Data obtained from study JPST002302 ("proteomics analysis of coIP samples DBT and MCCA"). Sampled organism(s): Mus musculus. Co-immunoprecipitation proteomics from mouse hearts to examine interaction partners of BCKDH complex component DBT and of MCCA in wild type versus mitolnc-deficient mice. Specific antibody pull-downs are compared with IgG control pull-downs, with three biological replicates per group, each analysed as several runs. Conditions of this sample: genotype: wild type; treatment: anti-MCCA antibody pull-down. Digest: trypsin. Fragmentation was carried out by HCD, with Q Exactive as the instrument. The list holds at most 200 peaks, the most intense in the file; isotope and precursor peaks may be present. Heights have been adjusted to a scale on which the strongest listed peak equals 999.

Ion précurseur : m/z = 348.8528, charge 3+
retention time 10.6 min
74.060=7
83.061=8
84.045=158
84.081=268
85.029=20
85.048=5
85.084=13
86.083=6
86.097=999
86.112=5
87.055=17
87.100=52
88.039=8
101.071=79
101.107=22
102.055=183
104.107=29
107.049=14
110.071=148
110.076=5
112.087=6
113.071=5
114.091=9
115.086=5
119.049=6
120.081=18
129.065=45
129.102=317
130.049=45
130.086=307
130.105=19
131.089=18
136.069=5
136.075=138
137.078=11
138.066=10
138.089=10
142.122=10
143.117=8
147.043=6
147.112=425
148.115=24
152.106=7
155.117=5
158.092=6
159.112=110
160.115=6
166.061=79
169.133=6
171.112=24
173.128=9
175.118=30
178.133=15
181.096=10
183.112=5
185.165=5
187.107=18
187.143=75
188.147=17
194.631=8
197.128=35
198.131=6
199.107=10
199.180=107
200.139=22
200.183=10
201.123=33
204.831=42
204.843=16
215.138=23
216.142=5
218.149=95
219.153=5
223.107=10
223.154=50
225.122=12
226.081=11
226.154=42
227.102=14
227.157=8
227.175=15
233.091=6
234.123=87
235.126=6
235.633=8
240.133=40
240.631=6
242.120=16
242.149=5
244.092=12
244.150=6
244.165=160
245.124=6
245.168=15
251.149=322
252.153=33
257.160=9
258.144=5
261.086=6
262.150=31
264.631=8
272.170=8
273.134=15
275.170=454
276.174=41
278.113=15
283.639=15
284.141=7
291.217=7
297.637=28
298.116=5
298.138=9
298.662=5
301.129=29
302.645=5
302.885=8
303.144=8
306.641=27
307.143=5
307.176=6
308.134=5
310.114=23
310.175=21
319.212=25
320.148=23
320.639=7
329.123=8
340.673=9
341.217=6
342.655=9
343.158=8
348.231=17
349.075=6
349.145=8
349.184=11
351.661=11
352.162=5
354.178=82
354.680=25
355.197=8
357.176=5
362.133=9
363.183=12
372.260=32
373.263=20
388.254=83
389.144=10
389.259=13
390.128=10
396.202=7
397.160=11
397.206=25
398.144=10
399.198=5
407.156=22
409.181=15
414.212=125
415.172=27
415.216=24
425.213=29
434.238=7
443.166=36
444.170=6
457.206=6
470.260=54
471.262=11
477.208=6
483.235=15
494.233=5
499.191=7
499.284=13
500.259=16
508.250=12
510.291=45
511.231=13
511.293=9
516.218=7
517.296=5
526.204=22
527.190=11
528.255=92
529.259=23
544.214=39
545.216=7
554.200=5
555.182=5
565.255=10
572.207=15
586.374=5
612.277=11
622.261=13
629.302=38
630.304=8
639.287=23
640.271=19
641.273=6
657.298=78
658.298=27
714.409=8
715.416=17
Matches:
1. LHYNELGAK: 99%
Modified residues: none
Formula: C47H73N13O14
Explained intensity: 69%
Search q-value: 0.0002
Residues the ladder does not order: L1-H2
Peak assignments: 86.097: imm(L/I); 275.170: y3; 147.112: y1; 251.149: b2; 129.102: y1-H2O; 130.086: y1-NH3; 84.081: imm(K-NH3); 102.055: imm(E); 84.045: imm(E-H2O); 110.071: imm(H); 136.075: imm(Y); 414.212: b3; 218.149: y2; 528.255: b4; 388.254: y4; 101.071: GA-CO internal; 657.298: b5; 87.100: imm(L/I) M+1; 223.154: a2; 129.065: GA internal; 276.174: y3 M+1; 544.214: HYNE internal; 629.302: a5; 252.153: b2 M+1; 201.123: y2-NH3; 301.129: HY internal; 658.298: b5 M+1; 415.172: HYN internal; 415.216: b3 M+1; 171.112: LG internal; 148.115: y1 M+1; 639.287: b5-H2O; 529.259: b4 M+1; 320.148: b5-H2O^2; 200.139: y2-H2O; 407.156: YNE internal; 101.107: imm(K); 640.271: b5-NH3; 130.105: y1-H2O M+1; 131.089: y1-NH3 M+1; 87.055: imm(N); 500.259: a4; 278.113: YN internal; 273.134: HY-CO internal; 85.084: imm(K-NH3) M+1; 499.284: y5-H2O; 511.231: b4-NH3; 389.259: y4 M+1; 244.092: NE internal; 137.078: imm(Y) M+1; 226.081: NE-H2O internal; 138.089: y3^2; 389.144: YNE-H2O internal; 257.160: y3-H2O; 143.117: LG-CO internal; 264.631: b4^2; 194.631: y4^2; 630.304: a5 M+1; 396.202: b3-H2O; 320.639: b5-NH3^2; 74.060: y1^2; 545.216: HYNE internal M+1; 641.273: b5-NH3 M+1; 242.149: LGA internal; 357.176: NEL internal; 219.153: y2 M+1; 85.048: imm(E-H2O) M+1; 517.296: y5; 258.144: y3-NH3